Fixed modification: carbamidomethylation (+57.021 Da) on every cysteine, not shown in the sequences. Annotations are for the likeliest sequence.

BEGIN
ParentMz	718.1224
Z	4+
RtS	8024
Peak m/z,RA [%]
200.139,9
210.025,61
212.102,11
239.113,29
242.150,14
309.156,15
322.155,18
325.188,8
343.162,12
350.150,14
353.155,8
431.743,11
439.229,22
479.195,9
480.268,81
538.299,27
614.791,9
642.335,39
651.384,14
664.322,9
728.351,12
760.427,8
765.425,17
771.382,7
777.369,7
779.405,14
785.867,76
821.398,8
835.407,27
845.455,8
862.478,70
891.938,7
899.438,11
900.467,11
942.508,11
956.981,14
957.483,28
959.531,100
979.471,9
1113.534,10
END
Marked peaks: y3 = 439.229, y4 = 538.299, y5 = 651.384, y6 = 765.425, y7 = 862.478, y7^2 = 431.743, y8 = 959.531, y8^2 = 480.268, b2 = 350.150, b3 = 479.195, b8 = 1113.534, b9^2 = 614.791, b10^2 = 664.322, b11^2 = 728.351, b12^2 = 785.867, b13^2 = 835.407, b14^2 = 891.938, y7-17 = 845.455, y8-17 = 942.508, a2 = 322.155, int. PN = 212.102, int. LQ = 242.150, int. PPN = 309.156, int. PNL = 325.188, int. DVQ = 343.162
Match: YWEILRDHDVQDVLQPPNLVTYR (99%)
Modified residues: none | Precursor error: +1.6 ppm | Intensity explained: 70% | Bonds covered: 15 of 22 | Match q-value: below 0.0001 | From protein: Uncharacterized protein (LtaPh_2005600, A0A640KEI6) | Position in protein: 274-296 | Species: Leishmania tarentolae | Measured neutral mass: 2868.460 Da

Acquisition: The study's record names Leishmania tarentolae and Trypanosoma cruzi cruzi. The protease used was trypsin. Which instrument? Q Exactive.